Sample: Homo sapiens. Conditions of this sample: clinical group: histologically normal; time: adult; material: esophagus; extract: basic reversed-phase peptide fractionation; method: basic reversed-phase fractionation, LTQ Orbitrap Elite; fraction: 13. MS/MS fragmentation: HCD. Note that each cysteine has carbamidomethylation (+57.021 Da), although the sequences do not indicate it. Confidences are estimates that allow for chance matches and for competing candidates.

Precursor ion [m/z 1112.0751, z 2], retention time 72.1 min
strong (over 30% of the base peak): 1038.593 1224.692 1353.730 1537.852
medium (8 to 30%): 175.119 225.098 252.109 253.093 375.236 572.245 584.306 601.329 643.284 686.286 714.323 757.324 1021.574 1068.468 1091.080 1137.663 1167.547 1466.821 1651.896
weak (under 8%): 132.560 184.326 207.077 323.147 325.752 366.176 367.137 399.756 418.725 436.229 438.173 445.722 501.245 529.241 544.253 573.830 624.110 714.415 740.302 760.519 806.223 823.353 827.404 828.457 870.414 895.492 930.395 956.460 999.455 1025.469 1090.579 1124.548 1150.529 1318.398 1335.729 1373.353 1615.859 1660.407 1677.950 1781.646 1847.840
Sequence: [Carbamyl]-YLDHNALESVPLNLPESLR, 0.99
Mods: carbamylation on the N-terminus
Chemical formula: C98H155N27O32
Theoretical neutral mass: 2222.1331 Da
Error: +1.1 ppm
Bonds covered: 13 of 18
Source protein: Mimecan (OGN, P20774)
Observed mass: 2222.136 Da
Order taken from the database: L2-H4, P11-L12, P15-E16, S17-L18
Annotated peaks: 175.119 y_1 | 207.077 b_1 | 225.098 DH-CO internal | 252.109 HN internal | 253.093 DH internal | 323.147 HNA internal | 366.176 LDH internal | 367.137 DHN internal | 375.236 y_3 | 436.229 HNAL internal | 438.173 DHNA internal | 544.253 a_4 | 572.245 b_4 | 584.306 y_5-NH3 | 601.329 y_5 | 686.286 b_5 | 714.415 y_6 | 740.302 b_6-NH3 | 757.324 b_6 | 828.457 y_7 | 870.414 b_7 | 999.455 b_8 | 1021.574 y_9-NH3 | 1038.593 y_9 | 1068.468 b_9-H2O | 1137.663 y_10 | 1167.547 b_10-H2O | 1224.692 y_11 | 1335.729 y_12-H2O | 1353.730 y_12 | 1466.821 y_13 | 1537.852 y_14 | 1651.896 y_15